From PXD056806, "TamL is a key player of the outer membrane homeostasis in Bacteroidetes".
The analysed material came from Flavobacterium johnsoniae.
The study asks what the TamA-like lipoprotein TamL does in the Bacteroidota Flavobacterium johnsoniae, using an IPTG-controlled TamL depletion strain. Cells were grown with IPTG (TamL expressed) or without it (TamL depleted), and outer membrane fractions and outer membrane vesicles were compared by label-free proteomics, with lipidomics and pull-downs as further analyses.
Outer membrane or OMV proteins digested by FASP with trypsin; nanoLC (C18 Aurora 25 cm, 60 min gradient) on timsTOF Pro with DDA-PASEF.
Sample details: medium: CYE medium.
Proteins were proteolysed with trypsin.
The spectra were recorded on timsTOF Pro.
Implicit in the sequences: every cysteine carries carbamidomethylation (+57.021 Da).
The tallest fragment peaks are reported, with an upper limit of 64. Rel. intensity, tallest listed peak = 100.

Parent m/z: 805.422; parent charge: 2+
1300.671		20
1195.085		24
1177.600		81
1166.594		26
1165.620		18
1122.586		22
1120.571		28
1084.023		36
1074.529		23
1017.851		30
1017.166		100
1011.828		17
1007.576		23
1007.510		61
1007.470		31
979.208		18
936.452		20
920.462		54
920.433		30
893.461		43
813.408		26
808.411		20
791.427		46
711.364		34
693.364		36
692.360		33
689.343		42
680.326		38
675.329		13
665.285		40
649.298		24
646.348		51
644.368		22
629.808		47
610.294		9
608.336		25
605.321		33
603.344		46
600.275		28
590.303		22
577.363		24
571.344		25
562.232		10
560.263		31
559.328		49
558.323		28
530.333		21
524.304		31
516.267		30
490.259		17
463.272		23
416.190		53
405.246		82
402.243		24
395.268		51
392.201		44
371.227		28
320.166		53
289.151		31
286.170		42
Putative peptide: VGYIGLSEVSSETIR (confidence 0.99)
Mods: none
Formula: C70H116N18O25
Share of listed intensity explained: 25%
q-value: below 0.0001
Protein: Predicted oxidoreductase (SAMN05444388_10565, A0A1M5NMP8)
Location: 157-171
Species: Flavobacterium johnsoniae
Observed mass: 1608.829 Da
Residues whose order the peaks leave open: V1-Y3, S11-R15
Matched peaks:
* 1177.600 = y11
* 1007.510 = y9
* 920.462 = y8
* 320.166 = b3
* 603.344 = b6
* 791.427 = y7
* 605.321 = y5
* 692.360 = y6
* 371.227 = internal IGLS
* 1120.571 = y10
* 1074.529 = b11-H2O
* 490.259 = b5
* 675.329 = y6-NH3